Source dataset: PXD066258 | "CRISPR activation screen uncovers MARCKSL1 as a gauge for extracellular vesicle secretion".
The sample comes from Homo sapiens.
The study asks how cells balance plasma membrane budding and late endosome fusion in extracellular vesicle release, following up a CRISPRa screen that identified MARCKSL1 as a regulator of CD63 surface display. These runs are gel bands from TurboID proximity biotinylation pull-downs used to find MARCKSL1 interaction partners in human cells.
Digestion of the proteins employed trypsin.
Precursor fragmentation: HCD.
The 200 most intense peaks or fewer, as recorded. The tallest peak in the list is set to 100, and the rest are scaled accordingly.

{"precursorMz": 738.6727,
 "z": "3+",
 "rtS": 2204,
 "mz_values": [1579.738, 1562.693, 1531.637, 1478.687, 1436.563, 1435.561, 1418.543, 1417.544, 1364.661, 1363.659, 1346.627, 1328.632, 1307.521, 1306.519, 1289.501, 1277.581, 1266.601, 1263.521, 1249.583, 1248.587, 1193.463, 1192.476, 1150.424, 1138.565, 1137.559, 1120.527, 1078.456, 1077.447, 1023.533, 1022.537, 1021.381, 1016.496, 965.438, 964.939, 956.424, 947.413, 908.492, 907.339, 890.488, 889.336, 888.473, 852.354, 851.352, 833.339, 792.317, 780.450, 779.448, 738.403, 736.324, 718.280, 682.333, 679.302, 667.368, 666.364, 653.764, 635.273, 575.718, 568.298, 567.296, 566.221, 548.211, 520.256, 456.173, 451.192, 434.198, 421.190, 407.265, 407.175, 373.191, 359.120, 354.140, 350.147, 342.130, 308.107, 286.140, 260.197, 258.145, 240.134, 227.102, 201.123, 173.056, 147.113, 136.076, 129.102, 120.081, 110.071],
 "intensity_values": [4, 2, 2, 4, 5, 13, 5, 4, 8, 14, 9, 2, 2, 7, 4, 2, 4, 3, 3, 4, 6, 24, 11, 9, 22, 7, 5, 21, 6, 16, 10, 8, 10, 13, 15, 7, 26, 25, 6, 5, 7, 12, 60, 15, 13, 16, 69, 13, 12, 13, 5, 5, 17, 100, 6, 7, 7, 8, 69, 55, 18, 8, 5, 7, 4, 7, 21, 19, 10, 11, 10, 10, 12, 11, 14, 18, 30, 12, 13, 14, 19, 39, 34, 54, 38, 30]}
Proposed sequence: N[Deamidated]GLPDHTDPEDNEIVC[Carbamidomethyl]FLK, probability 98%
Modified residues: deamidation on N1 and carbamidomethylation on C16 | Error: +0.7 ppm | Intensity explained: 84% | Cleavages seen: 15 of 18 | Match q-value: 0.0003 | Protein: GTPase-activating protein and VPS9 domain-containing protein 1 (GAPVD1, Q14C86) | Organism: Homo sapiens | Order not shown by the fragments: N1-G2, P4-H6
Fragment annotation: {"110.071": "Imm-H", "120.081": "Imm-F", "129.102": "y1-H2O", "147.113": "y1", "173.056": "b2", "227.102": "internal-PE", "258.145": "a3", "260.197": "y2", "286.140": "b3", "308.107": "internal-C[Carbamidomethyl]F", "342.130": "internal-DPE", "350.147": "internal-PDH", "354.140": "internal-DHT", "359.120": "internal-EDN", "373.191": "internal-IVC[Carbamidomethyl]", "407.175": "internal-VC[Carbamidomethyl]F", "407.265": "y3", "421.190": "internal-C[Carbamidomethyl]FL", "451.192": "internal-PDHT", "456.173": "internal-PEDN", "520.256": "internal-IVC[Carbamidomethyl]F", "566.221": "internal-PDHTD", "567.296": "y4", "568.298": "y4 isotope", "635.273": "b6", "653.764": "b12++", "666.364": "y5", "667.368": "y5 isotope", "682.333": "y11++", "718.280": "b13++", "736.324": "b7", "779.448": "y6", "780.450": "y6 isotope", "833.339": "b8-H2O", "851.352": "b8", "852.354": "b8 isotope", "890.488": "y7-H2O", "908.492": "y7", "956.424": "y16-NH3++", "964.939": "y16++", "965.438": "y16++ isotope", "1022.537": "y8", "1023.533": "y8 isotope", "1077.447": "b10", "1078.456": "b10 isotope", "1120.527": "y9-NH3", "1137.559": "y9", "1138.565": "y9 isotope", "1192.476": "b11", "1248.587": "y10-H2O", "1249.583": "y10-H2O isotope", "1266.601": "y10", "1289.501": "b12-NH3", "1306.519": "b12", "1307.521": "b12 isotope", "1346.627": "y11-NH3", "1363.659": "y11", "1364.661": "y11 isotope", "1417.544": "b13-H2O", "1418.543": "b13-NH3", "1435.561": "b13", "1436.563": "b13 isotope", "1478.687": "y12", "1562.693": "y13-NH3", "1579.738": "y13"}